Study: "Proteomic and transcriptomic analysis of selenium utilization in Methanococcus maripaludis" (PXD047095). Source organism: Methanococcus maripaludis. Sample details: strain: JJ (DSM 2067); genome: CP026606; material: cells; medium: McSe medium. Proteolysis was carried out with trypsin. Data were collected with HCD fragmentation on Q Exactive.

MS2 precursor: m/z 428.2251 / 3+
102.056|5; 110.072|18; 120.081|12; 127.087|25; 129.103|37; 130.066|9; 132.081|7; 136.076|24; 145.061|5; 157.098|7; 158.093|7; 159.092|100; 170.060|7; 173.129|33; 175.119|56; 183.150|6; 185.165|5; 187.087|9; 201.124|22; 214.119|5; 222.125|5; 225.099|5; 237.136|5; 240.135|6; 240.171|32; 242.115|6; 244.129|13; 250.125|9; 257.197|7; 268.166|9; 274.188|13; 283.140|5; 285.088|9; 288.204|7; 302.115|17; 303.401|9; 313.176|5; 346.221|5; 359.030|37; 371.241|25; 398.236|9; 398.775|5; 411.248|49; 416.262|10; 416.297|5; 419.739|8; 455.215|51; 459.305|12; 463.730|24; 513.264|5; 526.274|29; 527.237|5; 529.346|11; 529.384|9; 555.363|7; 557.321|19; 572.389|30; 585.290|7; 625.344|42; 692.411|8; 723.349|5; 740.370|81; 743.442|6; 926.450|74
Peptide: ISGVWDVDHVR (near certain, 99%)
Modified residues: none; Chemical formula: C57H87N17O17; Monoisotopic mass: 1281.6466 Da; Bond coverage: 10 of 10; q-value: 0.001; Species: Methanococcus maripaludis; Specificity: one end was not made by the enzyme; Residues the ladder does not order: none
Fragment matches: Imm-H at 110.072 | int. GV-CO at 129.103 | int. SG at 145.061 | int. GV at 157.098 | y1-NH3+ at 158.093 | Imm-W at 159.092 | a2+ at 173.129 | y1+ at 175.119 | b2+ at 201.124 | int. HV at 237.136 | b3-H2O+ at 240.135 | int. SGV at 244.129 | y2+ at 274.188 | int. WD at 302.115 | y5++ at 313.176 | y3+ at 411.248 | y7-NH3++ at 455.215 | y7++ at 463.730 | y8++ at 513.264 | y4+ at 526.274 | y10++ at 585.290 | y5+ at 625.344 | y6-NH3+ at 723.349 | y6+ at 740.370 | y7+ at 926.450